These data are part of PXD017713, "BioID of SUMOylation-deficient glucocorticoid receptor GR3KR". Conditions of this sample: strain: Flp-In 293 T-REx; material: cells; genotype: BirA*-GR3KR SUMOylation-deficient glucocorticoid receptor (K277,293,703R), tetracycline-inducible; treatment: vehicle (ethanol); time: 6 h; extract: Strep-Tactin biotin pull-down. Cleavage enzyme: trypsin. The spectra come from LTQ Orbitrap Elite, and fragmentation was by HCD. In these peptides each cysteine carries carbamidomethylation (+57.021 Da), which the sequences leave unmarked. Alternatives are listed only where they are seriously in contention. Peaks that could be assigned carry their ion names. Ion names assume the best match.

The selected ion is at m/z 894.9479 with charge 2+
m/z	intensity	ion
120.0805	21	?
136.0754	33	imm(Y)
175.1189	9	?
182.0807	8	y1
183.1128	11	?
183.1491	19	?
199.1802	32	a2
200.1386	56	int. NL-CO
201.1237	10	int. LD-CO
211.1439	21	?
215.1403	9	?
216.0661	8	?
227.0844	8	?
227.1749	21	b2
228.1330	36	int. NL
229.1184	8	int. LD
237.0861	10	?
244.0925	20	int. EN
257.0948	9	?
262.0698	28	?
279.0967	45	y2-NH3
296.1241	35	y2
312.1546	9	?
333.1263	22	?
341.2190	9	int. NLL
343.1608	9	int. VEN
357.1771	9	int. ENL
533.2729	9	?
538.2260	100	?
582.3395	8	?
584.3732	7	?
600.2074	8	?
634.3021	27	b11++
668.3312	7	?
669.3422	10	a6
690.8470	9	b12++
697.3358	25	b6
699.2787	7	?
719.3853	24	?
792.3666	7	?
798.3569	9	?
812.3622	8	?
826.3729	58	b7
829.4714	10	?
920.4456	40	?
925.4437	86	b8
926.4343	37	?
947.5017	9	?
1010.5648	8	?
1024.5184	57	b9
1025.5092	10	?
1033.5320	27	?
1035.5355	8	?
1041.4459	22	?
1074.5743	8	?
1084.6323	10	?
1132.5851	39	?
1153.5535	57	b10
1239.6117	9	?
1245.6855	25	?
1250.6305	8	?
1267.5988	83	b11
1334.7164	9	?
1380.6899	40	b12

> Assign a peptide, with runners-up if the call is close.
LLDSMHEVVENLLNY (very strong, 99%)

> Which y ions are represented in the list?
y1 and y2.

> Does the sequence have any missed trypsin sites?
There are none.

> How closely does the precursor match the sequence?
m/z calculated: 894.9455. Resulting error: +2.7 ppm.